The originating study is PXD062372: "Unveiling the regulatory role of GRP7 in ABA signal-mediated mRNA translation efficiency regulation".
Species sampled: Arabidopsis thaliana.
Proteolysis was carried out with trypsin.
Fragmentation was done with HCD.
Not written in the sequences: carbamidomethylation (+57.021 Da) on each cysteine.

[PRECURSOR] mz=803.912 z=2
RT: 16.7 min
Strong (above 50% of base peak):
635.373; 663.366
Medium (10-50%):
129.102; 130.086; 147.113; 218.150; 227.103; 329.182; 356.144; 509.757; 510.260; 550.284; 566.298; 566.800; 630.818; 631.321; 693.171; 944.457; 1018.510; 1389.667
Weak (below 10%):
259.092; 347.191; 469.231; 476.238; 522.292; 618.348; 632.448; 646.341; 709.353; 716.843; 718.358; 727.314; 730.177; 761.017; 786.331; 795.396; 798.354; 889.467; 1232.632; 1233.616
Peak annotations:
  147.113 y1
  218.150 y2
  347.191 y3
  476.238 y4
  718.358 y6
  944.457 y8
  550.284 b5
  663.366 b6
  889.467 b8
  1018.510 b9
  509.757 b9 2+
  566.298 b10 2+
  630.818 b11 2+
  1389.667 b12
  129.102 y1-H2O
  130.086 y1-NH3
  329.182 y3-H2O
  646.341 b6-NH3
  522.292 a5
  635.373 a6
  795.396 precursor-NH3 2+
  227.103 int. PE
  259.092 int. EE
  356.144 int. PEE
  469.231 int. IPEE
  727.314 int. PEELEE
  510.260 b9 2+ M+1
  566.800 b10 2+ M+1
  631.321 b11 2+ M+1
Sequence: RAGQHIPEELEEAK (prob. 0.99)
Modifications: none
Formula: C68H111N21O24
Theoretical neutral mass: 1605.8111 Da
Matched intensity: 89%
Cleavages seen: 8 of 13
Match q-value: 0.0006
Species: Arabidopsis thaliana
Neutral mass: 1605.809 Da
Order not shown by the fragments: R1-H5, P7-E8